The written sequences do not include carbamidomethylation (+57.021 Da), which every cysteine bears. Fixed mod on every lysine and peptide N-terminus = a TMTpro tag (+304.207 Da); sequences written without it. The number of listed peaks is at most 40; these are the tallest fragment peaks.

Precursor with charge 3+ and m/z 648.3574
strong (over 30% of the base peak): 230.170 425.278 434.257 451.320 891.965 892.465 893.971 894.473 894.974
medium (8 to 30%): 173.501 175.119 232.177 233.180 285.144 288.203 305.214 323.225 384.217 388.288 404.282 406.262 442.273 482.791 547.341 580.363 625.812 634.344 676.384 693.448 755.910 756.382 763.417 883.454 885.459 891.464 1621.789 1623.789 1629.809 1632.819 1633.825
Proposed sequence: ELESSEDRLEK (confidence 0.99)
Modifications: only the fixed ones; Molecular formula: C70[13C]14H141N17[15N]4O30; Precursor mass error: -0.0 ppm; Matched intensity: 28%; Backbone bonds with an ion: 9 of 10; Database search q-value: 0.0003; Species: Rattus norvegicus; Neutral mass: 1942.050 Da; Residues the ladder does not order: S5-E6
Marked peaks: 451.320 y1+ | 580.363 y2+ | 693.448 y3+ | 425.278 y4++ | 482.791 y5++ | 634.344 y8++ | 434.257 b1+ | 547.341 b2+ | 676.384 b3+ | 763.417 b4+ | 625.812 b8++ | 406.262 a1+ | 305.214 intact tag

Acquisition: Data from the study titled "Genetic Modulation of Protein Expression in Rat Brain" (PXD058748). The sample derives from Rattus norvegicus. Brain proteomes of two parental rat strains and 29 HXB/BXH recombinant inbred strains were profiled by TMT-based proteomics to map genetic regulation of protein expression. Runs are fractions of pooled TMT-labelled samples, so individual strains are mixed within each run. Conditions of this sample: material: whole brain. Proteins were proteolysed with trypsin. Setup: Orbitrap Fusion, HCD.